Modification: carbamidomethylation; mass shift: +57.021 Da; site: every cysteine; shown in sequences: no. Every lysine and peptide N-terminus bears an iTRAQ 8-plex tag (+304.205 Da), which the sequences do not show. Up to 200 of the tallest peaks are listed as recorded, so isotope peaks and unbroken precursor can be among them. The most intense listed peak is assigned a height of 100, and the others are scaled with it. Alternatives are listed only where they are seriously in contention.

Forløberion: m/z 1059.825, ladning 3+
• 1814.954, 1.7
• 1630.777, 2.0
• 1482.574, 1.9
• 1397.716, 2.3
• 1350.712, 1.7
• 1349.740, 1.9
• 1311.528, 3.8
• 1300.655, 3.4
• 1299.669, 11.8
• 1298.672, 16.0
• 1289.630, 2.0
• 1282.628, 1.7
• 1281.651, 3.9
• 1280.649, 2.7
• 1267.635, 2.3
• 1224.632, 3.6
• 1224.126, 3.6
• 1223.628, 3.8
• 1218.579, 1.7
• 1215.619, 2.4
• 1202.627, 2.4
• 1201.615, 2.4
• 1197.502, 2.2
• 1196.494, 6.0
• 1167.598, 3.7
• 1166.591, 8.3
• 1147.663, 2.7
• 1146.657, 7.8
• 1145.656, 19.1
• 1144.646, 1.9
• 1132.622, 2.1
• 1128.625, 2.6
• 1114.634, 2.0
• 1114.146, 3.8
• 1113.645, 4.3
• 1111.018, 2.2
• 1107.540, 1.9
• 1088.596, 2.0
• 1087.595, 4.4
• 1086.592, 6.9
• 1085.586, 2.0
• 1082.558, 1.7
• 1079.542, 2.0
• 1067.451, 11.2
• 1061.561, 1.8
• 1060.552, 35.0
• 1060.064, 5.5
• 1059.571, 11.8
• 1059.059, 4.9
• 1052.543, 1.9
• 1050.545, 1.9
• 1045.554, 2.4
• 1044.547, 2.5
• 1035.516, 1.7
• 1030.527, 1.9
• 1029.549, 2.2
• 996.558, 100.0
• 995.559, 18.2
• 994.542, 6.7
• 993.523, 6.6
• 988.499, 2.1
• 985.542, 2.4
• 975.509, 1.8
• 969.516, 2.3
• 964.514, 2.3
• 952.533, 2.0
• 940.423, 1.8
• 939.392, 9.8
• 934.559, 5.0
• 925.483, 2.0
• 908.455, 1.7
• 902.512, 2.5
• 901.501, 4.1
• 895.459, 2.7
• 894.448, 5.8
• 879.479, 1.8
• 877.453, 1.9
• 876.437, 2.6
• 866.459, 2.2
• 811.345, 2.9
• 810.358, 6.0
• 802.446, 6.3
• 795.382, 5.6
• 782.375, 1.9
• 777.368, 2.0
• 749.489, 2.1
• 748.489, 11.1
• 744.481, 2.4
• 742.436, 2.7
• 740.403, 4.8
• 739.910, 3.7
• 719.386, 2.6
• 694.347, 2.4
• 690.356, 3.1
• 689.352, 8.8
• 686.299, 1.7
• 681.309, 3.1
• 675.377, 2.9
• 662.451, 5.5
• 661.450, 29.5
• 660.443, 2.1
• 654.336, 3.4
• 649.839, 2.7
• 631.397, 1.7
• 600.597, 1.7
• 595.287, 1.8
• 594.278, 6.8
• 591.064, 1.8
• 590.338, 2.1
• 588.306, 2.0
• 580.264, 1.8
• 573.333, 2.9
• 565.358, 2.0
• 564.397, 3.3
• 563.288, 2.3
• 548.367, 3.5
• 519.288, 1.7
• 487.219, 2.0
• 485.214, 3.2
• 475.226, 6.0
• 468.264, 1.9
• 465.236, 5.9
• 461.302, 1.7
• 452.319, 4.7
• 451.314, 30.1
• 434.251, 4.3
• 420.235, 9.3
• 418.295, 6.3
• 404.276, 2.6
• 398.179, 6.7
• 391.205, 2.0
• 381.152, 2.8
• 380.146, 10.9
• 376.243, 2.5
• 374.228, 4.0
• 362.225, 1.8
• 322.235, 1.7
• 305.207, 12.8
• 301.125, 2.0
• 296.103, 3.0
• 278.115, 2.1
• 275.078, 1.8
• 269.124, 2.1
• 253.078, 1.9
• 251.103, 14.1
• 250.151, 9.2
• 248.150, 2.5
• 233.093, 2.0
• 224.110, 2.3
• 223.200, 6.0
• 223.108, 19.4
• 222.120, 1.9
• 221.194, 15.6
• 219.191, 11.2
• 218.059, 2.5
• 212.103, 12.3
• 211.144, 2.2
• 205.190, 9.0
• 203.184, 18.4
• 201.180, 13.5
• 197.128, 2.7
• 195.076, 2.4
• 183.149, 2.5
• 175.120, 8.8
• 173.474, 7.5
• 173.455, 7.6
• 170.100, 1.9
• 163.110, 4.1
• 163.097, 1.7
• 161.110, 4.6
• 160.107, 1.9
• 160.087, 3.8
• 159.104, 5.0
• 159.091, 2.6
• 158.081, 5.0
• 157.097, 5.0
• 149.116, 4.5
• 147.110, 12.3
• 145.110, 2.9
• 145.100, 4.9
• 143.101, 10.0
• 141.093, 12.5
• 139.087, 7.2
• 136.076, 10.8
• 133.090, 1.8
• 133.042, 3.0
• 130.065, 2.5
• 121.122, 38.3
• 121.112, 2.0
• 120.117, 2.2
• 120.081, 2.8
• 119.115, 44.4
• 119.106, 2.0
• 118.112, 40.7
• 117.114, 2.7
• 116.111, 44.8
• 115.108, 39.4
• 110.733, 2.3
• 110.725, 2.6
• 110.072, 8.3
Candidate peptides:
  CESEEQEDGGGCYNIPNWSPLK (0.99)
PTMs: only the fixed ones
Monoisotopic mass: 3176.4640 Da
Explained intensity: 35%
Cleavages seen: 15 of 21
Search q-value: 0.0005
Measured neutral mass: 3176.453 Da
Fragment annotation:
  115.108 reporter ion
  116.111 reporter ion
  117.114 reporter ion
  118.112 reporter ion
  119.106 reporter ion
  119.115 reporter ion
  120.117 reporter ion
  121.112 reporter ion
  121.122 reporter ion
  133.042 Imm-C(cam)
  136.076 Imm-Y
  159.091 Imm-W
  275.078 internal-GGC
  305.207 tag ion
  398.179 internal-PNW
  451.314 y1
  452.319 y1+i
  465.236 b1
  564.397 y2
  573.333 y7(2+)
  594.278 b2
  661.450 y3
  662.451 y3+i
  681.309 b3
  748.489 y4
  749.489 y4+i
  810.358 b4
  934.559 y5
  939.392 b5
  1067.451 b6
  1111.018 y17-H2O(2+)
  1128.625 y7-NH3
  1145.656 y7
  1146.657 y7+i
  1147.663 y7+2i
  1196.494 b7
  1197.502 b7+i
  1311.528 b8
  1482.574 b11

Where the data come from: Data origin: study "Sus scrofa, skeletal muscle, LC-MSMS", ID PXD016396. Organism(s): Sus scrofa domesticus. Recorded for this sample: run type: fraction series; strain: Duroc x Landrace x Large White crossbred; material: longissimus dorsi skeletal muscle; multiplexed diets: control (1.31% lysine), lysine deficiency (0.83% lysine), lysine rescue, pooled reference; fraction: 10. Proteolytic enzyme: trypsin. The measurements used Orbitrap Fusion as the mass spectrometer and HCD for fragmentation.